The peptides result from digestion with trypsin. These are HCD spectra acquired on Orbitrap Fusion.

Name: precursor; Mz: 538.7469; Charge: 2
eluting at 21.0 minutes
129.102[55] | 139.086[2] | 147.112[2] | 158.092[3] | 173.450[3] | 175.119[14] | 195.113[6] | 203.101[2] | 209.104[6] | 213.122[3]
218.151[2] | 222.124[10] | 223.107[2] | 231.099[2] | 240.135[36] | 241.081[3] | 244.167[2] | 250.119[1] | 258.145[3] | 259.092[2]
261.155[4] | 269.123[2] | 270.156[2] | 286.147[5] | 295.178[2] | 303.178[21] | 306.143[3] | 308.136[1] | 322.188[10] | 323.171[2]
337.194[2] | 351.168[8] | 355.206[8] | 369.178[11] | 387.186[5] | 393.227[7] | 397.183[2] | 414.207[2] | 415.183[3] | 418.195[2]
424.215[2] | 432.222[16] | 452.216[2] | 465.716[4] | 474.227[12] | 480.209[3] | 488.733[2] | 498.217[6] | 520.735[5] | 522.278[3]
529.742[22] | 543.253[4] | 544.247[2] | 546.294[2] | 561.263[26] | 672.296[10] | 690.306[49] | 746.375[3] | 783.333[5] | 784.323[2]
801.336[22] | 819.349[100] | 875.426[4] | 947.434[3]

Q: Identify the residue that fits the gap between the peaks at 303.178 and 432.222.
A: The residue mass of glutamate (E) is 129.043, which matches the gap of 129.044.

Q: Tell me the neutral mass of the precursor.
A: The expression (m/z − 1.00728) × 2 evaluates to 1075.479 Da.

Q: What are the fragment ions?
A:
175.119 → y1
303.178 → y2
432.222 → y3
561.263 → y4
690.306 → y5
819.349 → y6
474.227 → y7²⁺
258.145 → b2
387.186 → b3
158.092 → y1-NH3
414.207 → y3-H2O
543.253 → y4-H2O
672.296 → y5-H2O
801.336 → y6-H2O
465.716 → y7-NH3²⁺
240.135 → b2-H2O
369.178 → b3-H2O
498.217 → b4-H2O
529.742 → precursor-H2O²⁺
231.099 → internal-EE-CO
241.081 → internal-EE-H2O
259.092 → internal-EE

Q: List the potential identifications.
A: EKEEEEQR
Estimated probability: 99%

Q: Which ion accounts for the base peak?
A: The signal at m/z 819.349 is annotated y6: the last 6 residues (EEEEQR), charge 1+.

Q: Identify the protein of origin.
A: Eukaryotic translation initiation factor 3 subunit A (EIF3A, Q14152), residues 809 to 816.